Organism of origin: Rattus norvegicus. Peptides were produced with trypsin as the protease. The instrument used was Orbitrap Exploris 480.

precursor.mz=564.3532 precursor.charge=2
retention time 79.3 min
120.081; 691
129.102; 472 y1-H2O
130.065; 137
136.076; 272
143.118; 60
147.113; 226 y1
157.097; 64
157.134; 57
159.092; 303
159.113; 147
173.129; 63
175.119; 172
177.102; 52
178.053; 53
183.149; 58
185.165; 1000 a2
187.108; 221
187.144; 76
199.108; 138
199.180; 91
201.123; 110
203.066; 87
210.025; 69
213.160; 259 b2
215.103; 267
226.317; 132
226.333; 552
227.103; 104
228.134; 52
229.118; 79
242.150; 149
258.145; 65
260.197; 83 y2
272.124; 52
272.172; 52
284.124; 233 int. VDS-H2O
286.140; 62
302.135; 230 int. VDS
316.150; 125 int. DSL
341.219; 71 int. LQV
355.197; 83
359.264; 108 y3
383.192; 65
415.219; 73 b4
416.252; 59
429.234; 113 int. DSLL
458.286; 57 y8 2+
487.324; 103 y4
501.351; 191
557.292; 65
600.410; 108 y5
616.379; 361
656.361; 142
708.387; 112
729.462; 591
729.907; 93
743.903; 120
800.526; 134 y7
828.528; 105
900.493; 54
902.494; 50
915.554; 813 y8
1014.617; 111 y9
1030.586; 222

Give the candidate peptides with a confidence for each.
1) LVDSLLQVLK: 99%

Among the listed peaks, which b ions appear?
b2 and b4.

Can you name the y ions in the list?
y1, y2, y3, y4, y5, y7, y8 and y9.

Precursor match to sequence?
We calculate m/z 564.3554, so the error is -3.8 ppm.

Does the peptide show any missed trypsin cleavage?
No missed sites.